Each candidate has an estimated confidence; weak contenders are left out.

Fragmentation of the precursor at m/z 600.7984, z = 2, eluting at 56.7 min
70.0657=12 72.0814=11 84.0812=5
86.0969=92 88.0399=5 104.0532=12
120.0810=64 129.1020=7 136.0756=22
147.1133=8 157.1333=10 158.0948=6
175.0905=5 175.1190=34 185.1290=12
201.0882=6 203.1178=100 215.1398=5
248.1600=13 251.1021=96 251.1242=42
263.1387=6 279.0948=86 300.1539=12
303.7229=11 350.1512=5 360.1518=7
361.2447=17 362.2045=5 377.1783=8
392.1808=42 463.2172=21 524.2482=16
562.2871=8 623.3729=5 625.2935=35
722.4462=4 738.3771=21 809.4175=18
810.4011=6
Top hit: DYLALTFSDR (confidence 0.99)
Molecular formula: C54H81N13O18; Calculated monoisotopic mass: 1199.5823 Da; Share of listed intensity explained: 67%; Bonds covered: 7 of 9; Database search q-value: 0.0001; Observed mass: 1199.582 Da; Residues the ladder does not order: D1-Y2, S8-D9
Peak assignments:
70.0657=12(?) 72.0814=11(?) 84.0812=5(?)
86.0969=92(imm(L/I)) 88.0399=5(a1) 104.0532=12(?)
120.0810=64(imm(F)) 129.1020=7(?) 136.0756=22(imm(Y))
147.1133=8(?) 157.1333=10(internal-LA-CO) 158.0948=6(y1-NH3)
175.0905=5(?) 175.1190=34(y1) 185.1290=12(internal-LA)
201.0882=6(?) 203.1178=100(?) 215.1398=5(internal-LT)
248.1600=13(?) 251.1021=96(a2) 251.1242=42(?)
263.1387=6(?) 279.0948=86(b2) 300.1539=12(?)
303.7229=11(?) 350.1512=5(?) 360.1518=7(y3-NH3)
361.2447=17(?) 362.2045=5(internal-LTF) 377.1783=8(y3)
392.1808=42(b3) 463.2172=21(b4) 524.2482=16(y4)
562.2871=8(?) 623.3729=5(?) 625.2935=35(y5)
722.4462=4(?) 738.3771=21(y6) 809.4175=18(y7)
810.4011=6(?)
Apparently also in the isolation window: FMAEVYVLTK, charge 2, m/z 600.82; its peaks: y1 147.1133, y2 248.1600, b3 350.1512, y3 361.2447, y5 623.3729, y6 722.4462

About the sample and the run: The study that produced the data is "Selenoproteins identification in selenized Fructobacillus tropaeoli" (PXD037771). Derived from Fructobacillus tropaeoli. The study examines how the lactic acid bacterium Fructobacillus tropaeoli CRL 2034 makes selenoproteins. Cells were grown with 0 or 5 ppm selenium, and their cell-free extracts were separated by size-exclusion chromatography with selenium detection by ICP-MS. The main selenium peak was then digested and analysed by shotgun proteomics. Experimental condition: strain: CRL 2034; material: cell-free extract; medium: MRSf; time: 24 h growth; extract: size-exclusion chromatography selenium peak fraction, trypsin digest. Protease for the digest: trypsin. Fragmentation by HCD; spectra measured on Q Exactive HF.